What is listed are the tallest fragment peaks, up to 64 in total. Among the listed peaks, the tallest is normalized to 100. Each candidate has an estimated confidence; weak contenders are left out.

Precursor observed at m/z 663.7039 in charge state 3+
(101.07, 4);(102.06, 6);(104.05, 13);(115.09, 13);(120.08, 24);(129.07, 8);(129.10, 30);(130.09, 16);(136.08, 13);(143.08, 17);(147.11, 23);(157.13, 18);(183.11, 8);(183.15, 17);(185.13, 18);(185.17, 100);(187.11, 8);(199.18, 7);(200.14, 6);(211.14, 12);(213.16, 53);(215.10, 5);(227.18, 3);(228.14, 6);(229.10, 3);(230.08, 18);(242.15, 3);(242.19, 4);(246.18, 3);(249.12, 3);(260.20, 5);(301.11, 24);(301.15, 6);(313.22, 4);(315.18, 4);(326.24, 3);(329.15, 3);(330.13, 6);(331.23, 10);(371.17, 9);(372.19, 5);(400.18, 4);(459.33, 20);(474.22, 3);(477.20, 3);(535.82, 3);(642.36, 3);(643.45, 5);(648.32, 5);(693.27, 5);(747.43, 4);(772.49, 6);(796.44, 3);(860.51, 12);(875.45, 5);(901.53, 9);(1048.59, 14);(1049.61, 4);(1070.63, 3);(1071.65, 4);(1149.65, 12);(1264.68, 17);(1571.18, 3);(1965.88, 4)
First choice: VIIAGGDVDTFEEAIKALK
Match confidence: 99%
Other candidates: none
Modifications: none; Formula: C90H149N21O29; Monoisotopic mass: 1988.0830 Da; Error: +3.4 ppm; Share of listed intensity explained: 72%; From protein: NAD(P)-dependent alcohol dehydrogenase (adh, A0A0B7H1Q9); Protein positions: 239-257; Precursor neutral mass: 1988.090 Da; Order not fixed by the main ion series: V1-I2, A4-V8, A14-I15
Ion assignments:
m/z 147.11: y1
m/z 260.20: y2
m/z 331.23: y3
m/z 459.33: y4
m/z 643.45: y6
m/z 772.49: y7
m/z 901.53: y8
m/z 1048.59: y9
m/z 1149.65: y10
m/z 1264.68: y11
m/z 213.16: b2
m/z 326.24: b3
m/z 129.10: y1-H2O
m/z 130.09: y1-NH3
m/z 242.19: y2-H2O
m/z 313.22: y3-H2O
m/z 185.17: a2
m/z 101.07: internal AG-CO
m/z 129.07: internal AG
m/z 157.13: internal IA-CO
m/z 185.13: internal IA
m/z 187.11: internal DV-CO
m/z 199.18: internal II-CO
m/z 200.14: internal KA
m/z 215.10: internal DV
m/z 227.18: internal II
m/z 230.08: internal GGD
m/z 242.15: internal IAG
m/z 249.12: internal TF
m/z 301.11: internal AGGD
m/z 329.15: internal GGDV
m/z 330.13: internal DVD
m/z 477.20: internal FEEA
m/z 102.06: imm(E)
m/z 120.08: imm(F)

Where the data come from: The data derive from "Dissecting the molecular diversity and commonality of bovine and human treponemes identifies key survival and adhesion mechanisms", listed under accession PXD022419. The sample: material: cell pellet. Proteins were subjected to digestion with trypsin. Analysis was carried out on Q Exactive.